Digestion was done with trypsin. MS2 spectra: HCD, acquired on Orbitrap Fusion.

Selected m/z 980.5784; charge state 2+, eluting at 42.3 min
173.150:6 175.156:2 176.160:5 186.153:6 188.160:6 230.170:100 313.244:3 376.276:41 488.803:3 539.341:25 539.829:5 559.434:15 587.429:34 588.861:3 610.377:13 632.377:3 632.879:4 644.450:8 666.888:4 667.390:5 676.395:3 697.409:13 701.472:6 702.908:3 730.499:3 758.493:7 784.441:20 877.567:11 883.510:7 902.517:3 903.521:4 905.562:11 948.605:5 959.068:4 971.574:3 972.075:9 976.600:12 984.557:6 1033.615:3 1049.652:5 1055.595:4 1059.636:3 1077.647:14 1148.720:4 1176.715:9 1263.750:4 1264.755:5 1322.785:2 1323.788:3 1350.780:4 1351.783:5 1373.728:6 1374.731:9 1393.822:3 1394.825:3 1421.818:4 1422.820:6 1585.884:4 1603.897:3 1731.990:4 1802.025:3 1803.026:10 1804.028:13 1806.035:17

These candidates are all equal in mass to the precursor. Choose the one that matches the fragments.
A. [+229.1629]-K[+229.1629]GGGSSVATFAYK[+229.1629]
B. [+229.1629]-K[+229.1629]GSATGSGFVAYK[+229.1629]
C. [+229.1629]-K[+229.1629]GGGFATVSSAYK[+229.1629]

C, which is [+229.1629]-K[+229.1629]GGGFATVSSAYK[+229.1629].

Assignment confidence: firm
Peak assignments: 230.170: tag ion, 376.276: y1, 587.429: b1, 539.341: y2, 784.441: y5, 559.434: a1, 1077.647: b7, 610.377: y3, 697.409: y4, 976.600: b6, 877.567: a5, 905.562: b5, 1374.731: y12 isotope, 1176.715: b8, 644.450: b2, 758.493: b4, 883.510: y6, 984.557: y7, 701.472: b3, 1373.728: y12, 1422.820: b11 isotope, 667.390: b10-H2O²⁺ isotope, 1351.783: b10 isotope, 1264.755: b9 isotope, 948.605: a6, 1049.652: a7, 632.879: b9²⁺ isotope, 1263.750: b9, 1055.595: y8, 1148.720: a8, 1350.780: b10, 666.888: b10-H2O²⁺, 1421.818: b11, 1394.825: a11 isotope, 632.377: b9²⁺, 588.861: b8²⁺, 971.574: parent-H2O²⁺, 1323.788: a10 isotope, 488.803: b6²⁺, 1393.822: a11, 730.499: a4, 1059.636: b7-H2O, 1322.785: a10